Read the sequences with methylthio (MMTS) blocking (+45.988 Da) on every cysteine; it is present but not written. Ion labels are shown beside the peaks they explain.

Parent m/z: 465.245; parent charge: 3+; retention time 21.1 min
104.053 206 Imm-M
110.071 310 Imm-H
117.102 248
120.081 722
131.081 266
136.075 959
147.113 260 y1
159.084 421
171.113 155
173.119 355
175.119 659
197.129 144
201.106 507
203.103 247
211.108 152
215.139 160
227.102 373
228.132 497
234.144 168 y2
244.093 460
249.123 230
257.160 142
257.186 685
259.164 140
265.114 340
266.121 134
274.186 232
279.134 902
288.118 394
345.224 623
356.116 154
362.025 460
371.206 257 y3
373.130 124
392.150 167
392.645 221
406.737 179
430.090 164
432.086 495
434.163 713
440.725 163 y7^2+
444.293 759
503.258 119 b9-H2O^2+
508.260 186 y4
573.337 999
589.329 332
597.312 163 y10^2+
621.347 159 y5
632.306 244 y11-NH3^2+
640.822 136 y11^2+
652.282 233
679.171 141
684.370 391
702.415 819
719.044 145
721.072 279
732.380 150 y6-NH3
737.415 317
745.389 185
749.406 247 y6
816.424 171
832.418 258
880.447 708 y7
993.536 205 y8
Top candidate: ISAEIMQLHHSK
Confidence: confident
Formula: C60H100N18O18S; Calculated mass: 1392.7184 Da; Measured neutral mass: 1392.713 Da; Specificity: one end was not made by the enzyme

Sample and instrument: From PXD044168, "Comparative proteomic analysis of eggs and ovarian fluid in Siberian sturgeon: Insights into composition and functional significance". In terms of species, the sample is from Acipenser baerii. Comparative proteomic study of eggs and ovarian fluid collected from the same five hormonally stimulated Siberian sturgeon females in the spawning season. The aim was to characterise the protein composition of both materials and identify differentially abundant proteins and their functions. Digestion was done with trypsin. Instrument: Orbitrap Exploris 480.